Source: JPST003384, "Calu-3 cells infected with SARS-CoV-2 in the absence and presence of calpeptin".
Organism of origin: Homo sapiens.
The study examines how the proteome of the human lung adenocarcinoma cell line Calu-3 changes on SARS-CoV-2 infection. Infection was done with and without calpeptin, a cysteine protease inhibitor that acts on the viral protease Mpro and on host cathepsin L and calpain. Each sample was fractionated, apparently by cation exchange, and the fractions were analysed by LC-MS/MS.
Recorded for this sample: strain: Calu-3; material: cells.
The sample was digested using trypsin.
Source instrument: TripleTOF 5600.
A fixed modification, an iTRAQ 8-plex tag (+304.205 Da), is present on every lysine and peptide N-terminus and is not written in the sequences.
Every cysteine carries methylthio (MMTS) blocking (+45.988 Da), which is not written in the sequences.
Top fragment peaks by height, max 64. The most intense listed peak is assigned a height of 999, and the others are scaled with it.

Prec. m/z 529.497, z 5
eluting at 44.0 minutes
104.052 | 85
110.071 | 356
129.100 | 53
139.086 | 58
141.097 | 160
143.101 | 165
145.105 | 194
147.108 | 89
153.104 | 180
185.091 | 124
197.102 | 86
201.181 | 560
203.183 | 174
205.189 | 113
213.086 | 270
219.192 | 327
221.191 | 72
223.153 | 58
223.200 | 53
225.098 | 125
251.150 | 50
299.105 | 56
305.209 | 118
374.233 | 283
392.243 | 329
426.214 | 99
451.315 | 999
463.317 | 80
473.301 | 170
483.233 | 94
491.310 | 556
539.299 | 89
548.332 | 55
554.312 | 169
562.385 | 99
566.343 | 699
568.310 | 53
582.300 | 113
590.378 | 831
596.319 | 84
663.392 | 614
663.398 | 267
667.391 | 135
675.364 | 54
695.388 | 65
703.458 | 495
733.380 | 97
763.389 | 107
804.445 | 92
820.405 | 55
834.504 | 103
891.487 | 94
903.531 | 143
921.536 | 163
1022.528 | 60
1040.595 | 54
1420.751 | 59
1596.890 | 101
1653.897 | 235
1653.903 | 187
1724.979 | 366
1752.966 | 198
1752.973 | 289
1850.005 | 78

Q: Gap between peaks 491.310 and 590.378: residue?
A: They sit 99.068 apart, and that matches valine (V) (residue mass 99.068).

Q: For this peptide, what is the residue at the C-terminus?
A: Lysine [K].

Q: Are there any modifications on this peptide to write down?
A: No modifications to list.

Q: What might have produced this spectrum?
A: SVVLMSHLGRPDGVPMPDK
Probability correct: 0.99

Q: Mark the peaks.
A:
- 451.315: y(1)
- 566.343: y(2)
- 663.398: y(3)
- 891.487: y(5)
- 392.243: b(1)
- 491.310: b(2)
- 590.378: b(3)
- 703.458: b(4)
- 834.504: b(5)
- 921.536: b(6)
- 1596.890: b(12)
- 1653.903: b(13)
- 1752.973: b(14)
- 1850.005: b(15)
- 548.332: y(2)-H2O
- 473.301: b(2)-H2O
- 903.531: b(6)-H2O
- 1040.595: b(7)-H2O
- 463.317: a(2)
- 562.385: a(3)
- 1724.979: a(14)
- 185.091: int. PD-CO
- 197.102: int. SH-CO
- 213.086: int. PD
- 223.153: int. HL-CO
- 225.098: int. SH
- 251.150: int. HL
- 104.052: imm M
- 110.071: imm H
- 305.209: tag ion

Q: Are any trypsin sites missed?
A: No missed cleavages.

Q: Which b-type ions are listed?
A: b1, b2, b3, b4, b5, b6, b12, b13, b14 and b15.